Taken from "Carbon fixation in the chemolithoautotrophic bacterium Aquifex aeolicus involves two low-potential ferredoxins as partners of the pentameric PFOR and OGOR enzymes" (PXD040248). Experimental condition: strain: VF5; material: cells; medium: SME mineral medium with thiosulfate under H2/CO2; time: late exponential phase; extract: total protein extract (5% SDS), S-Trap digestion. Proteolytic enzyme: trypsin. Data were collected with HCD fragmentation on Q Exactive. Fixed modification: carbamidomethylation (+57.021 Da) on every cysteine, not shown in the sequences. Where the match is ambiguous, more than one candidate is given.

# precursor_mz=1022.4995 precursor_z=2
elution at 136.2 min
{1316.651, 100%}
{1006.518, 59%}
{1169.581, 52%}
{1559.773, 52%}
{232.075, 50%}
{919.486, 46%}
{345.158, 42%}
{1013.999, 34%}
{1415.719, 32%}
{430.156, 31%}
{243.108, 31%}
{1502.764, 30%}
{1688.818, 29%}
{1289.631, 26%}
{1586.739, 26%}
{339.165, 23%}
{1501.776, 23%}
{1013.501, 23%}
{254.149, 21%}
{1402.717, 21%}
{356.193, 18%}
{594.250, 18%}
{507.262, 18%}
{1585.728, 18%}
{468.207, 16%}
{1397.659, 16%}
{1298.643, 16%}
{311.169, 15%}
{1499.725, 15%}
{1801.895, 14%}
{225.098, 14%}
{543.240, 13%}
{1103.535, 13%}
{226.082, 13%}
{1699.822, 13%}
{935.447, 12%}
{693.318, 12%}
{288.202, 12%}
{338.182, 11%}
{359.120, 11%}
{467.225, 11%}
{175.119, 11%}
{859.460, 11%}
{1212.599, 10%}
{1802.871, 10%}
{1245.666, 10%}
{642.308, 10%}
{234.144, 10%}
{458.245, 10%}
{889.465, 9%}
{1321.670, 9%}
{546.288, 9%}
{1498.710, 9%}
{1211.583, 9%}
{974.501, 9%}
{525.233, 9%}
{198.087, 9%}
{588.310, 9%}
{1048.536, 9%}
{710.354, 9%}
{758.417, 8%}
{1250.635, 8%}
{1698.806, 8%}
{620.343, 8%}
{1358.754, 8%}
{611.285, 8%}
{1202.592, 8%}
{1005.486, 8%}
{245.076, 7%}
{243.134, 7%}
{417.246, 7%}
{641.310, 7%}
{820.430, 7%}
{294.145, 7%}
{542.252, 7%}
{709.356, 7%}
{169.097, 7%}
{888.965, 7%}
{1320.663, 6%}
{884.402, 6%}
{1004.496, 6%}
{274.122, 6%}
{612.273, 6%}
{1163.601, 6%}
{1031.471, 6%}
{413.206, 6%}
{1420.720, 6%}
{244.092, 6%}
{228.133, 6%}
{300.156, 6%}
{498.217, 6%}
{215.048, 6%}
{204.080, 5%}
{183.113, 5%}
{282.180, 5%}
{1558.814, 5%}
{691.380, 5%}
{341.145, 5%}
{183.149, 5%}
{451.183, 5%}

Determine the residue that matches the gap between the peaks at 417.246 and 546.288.
The residue mass of glutamate (E) is 129.043, which matches the gap of 129.042.

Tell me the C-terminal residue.
That is arginine (R).

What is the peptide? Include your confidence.
QNLEGSVFYSPLYEELR (confidence 90%)

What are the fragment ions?
175.119 is y1; 288.202 is y2; 417.246 is y3; 546.288 is y4; 709.356 is y5; 919.486 is y7; 1006.518 is y8; 1169.581 is y9; 1316.651 is y10; 1415.719 is y11; 1502.764 is y12; 1559.773 is y13; 1688.818 is y14; 1801.895 is y15; 243.108 is b2; 356.193 is b3; 542.252 is b5; 1498.710 is b13; 1298.643 is y10-H2O; 225.098 is b2-H2O; 226.082 is b2-NH3; 338.182 is b3-H2O; 339.165 is b3-NH3; 467.225 is b4-H2O; 468.207 is b4-NH3; 525.233 is b5-NH3; 1013.501 is parent-H2O^2; 1013.999 is parent-NH3^2; 228.133 is int. NL; 243.134 is int. LE; 300.156 is int. LEG; 1499.725 is b13 iso1

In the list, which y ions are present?
y1, y2, y3, y4, y5, y7, y8, y9, y10, y11, y12, y13, y14 and y15.

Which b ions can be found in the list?
b2, b3, b5 and b13.

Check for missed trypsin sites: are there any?
None.